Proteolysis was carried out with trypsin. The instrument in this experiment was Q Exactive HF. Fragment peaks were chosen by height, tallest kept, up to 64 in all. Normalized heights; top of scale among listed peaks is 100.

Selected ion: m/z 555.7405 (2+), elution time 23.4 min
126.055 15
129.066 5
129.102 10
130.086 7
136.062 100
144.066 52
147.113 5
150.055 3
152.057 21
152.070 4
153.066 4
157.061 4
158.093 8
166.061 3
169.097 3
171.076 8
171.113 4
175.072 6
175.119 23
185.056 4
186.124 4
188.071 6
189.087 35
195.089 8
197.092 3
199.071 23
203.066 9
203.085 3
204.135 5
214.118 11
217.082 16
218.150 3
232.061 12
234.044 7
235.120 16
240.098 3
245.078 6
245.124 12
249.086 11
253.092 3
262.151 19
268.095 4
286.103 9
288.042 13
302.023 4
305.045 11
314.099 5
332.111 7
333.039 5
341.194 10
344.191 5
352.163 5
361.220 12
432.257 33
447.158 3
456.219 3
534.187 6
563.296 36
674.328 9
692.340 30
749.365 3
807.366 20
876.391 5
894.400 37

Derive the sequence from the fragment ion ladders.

The precursor's neutral mass is 1109.466 Da, given m/z 555.7405 and charge 2+.

y ladder, starting at 19.018 for water plus a proton, read from the C-terminus:
y1 175.119: +156.101 = R
y2 262.151: +87.032 = S
y3 361.220: +99.069 = V
y4 432.257: +71.037 = A
y5 563.296: +131.039 = M
y6 692.340: +129.044 = E
y7 807.366: +115.026 = D
y8 894.400: +87.034 = S
MH+ - last y ion: 216.07 = maybe D + T, or E + S; order not shown

So far the sequence reads {216.07}SDEMAVSR, with masses in place of the unread parts.

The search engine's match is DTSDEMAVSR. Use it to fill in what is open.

216.07: DT, 216.075 by calculation
Total: 1109.466 Da calculated, 1109.466 Da from the precursor.

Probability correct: 99%
Peak assignments:
- 175.119: y1+
- 262.151: y2+
- 361.220: y3+
- 432.257: y4+
- 563.296: y5+
- 692.340: y6+
- 807.366: y7+
- 894.400: y8+
- 217.082: b2+
- 158.093: y1-NH3+
- 245.124: y2-NH3+
- 344.191: y3-NH3+
- 674.328: y6-H2O+
- 876.391: y8-H2O+
- 199.071: b2-H2O+
- 286.103: b3-H2O+
- 189.087: a2+
- 171.113: internal-AV
- 175.072: internal-SD-CO
- 185.056: internal-SD-H2O
- 203.066: internal-SD
- 203.085: internal-MA
- 245.078: internal-DE
- 314.099: internal-SDE-H2O
- 332.111: internal-SDE
- 447.158: internal-DEMA